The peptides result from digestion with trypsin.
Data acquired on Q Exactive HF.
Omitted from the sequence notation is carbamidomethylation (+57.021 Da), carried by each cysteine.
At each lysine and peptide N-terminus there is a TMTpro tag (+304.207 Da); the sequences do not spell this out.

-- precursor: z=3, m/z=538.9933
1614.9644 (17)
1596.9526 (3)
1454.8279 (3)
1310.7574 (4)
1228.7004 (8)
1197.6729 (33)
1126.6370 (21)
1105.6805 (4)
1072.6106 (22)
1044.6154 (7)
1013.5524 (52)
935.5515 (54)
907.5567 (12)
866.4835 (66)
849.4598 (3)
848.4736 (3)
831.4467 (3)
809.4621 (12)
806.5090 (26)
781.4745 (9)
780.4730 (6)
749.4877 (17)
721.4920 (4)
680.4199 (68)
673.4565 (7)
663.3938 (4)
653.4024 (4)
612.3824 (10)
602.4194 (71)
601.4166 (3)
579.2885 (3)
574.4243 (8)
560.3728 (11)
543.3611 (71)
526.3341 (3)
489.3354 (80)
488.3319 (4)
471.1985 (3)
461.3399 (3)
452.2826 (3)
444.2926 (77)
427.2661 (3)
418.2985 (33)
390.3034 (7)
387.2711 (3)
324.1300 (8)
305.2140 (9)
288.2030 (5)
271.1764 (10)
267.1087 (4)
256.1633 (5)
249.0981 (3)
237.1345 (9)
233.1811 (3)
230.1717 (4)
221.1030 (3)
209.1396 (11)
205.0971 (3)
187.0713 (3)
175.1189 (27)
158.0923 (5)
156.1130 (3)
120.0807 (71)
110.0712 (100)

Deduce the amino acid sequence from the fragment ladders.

Precursor: m/z 538.9933; charge: 3+; neutral mass: 1613.958 Da.

Here is the y series, read from the C-terminus and starting from water plus a proton (19.018):
y1 175.1189: +156.1011 = R
y2 288.2030: +113.0841 = L/I
y3 387.2711: +99.0681 = V
y4 444.2926: +57.0215 = G
y5 543.3611: +99.0685 = V
y6 680.4199: +137.0588 = H
y7 809.4621: +129.0422 = E
y8 866.4835: +57.0214 = G
y9 1013.5524: +147.0689 = F
y10 1126.6370: +113.0846 = L/I
y11 1197.6729: +71.0359 = A
From the final y ion to the whole peptide (MH+): 417.29 = L/I with the terminal +304.21

b ladder, starting at 1.007 for a proton, read from the N-terminus:
b1 418.2985: +417.2912 = L/I with the terminal +304.21
b2 489.3354: +71.0369 = A
b3 602.4194: +113.0840 = L/I
b4 749.4877: +147.0683 = F
b5 806.5090: +57.0213 = G
b6 935.5515: +129.0425 = E
b7 1072.6106: +137.0591 = H
b? 1228.7004: +156.0898 = a gap that fits R, or G + V (order open)
Delta mass, final b ion to full peptide (MH+ minus water): 368.25 = an unassigned stretch

LALFGEHVGVLR is the matched peptide, and its calculated mass is 1613.958 Da. Note that the steps do not separate L from I.

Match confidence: 0.99
Fragment annotation:
* 110.0712 = H immonium
* 120.0807 = F immonium
* 158.0923 = y1-NH3
* 175.1189 = y1
* 187.0713 = internal GE
* 205.0971 = internal FG
* 209.1396 = internal HV-CO
* 237.1345 = internal HV
* 249.0981 = internal EH-H2O
* 256.1633 = internal VGV
* 267.1087 = internal EH
* 271.1764 = y2-NH3
* 288.2030 = y2
* 305.2140 = intact tag
* 324.1300 = internal GEH
* 387.2711 = y3
* 390.3034 = a1
* 418.2985 = b1
* 427.2661 = y4-NH3
* 444.2926 = y4
* 461.3399 = a2
* 471.1985 = internal FGEH
* 489.3354 = b2
* 526.3341 = y5-NH3
* 543.3611 = y5
* 574.4243 = a3
* 602.4194 = b3
* 663.3938 = y6-NH3
* 680.4199 = y6
* 721.4920 = a4
* 749.4877 = b4
* 806.5090 = b5
* 809.4621 = y7
* 848.4736 = y8-H2O
* 849.4598 = y8-NH3
* 866.4835 = y8
* 907.5567 = a6
* 935.5515 = b6
* 1013.5524 = y9
* 1044.6154 = a7
* 1072.6106 = b7
* 1126.6370 = y10
* 1197.6729 = y11
* 1228.7004 = b9
* 1614.9644 = precursor